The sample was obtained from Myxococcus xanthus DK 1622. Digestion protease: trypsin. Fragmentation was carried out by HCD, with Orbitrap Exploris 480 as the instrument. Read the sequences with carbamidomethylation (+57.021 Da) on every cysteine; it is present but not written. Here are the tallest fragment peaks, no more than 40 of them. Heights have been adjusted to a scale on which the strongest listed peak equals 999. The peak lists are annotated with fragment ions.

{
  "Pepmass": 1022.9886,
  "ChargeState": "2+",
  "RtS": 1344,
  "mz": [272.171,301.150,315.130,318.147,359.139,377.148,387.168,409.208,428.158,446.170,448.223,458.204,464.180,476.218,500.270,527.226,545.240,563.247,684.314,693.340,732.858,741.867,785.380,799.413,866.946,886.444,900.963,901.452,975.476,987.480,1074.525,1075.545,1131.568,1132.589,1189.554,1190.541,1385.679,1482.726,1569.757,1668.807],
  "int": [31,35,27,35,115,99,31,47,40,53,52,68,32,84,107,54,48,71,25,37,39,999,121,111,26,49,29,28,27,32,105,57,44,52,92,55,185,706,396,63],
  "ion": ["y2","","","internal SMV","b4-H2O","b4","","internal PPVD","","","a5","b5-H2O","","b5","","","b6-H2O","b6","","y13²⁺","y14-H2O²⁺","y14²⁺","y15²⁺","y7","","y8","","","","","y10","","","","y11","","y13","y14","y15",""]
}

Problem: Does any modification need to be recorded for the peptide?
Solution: No reportable modification.

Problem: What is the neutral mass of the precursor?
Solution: 2043.963 Da, calculated as (m/z − 1.00728) × 2.

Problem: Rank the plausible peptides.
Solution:
- SASMVSPPVDSTSPTTPMPR (prob. 0.99)

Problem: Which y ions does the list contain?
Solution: y2, y7, y8, y10, y11, y13, y14 and y15.

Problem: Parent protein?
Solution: Serine/threonine-protein kinase pkn6 (pkn6, P54738), residues 330 to 349.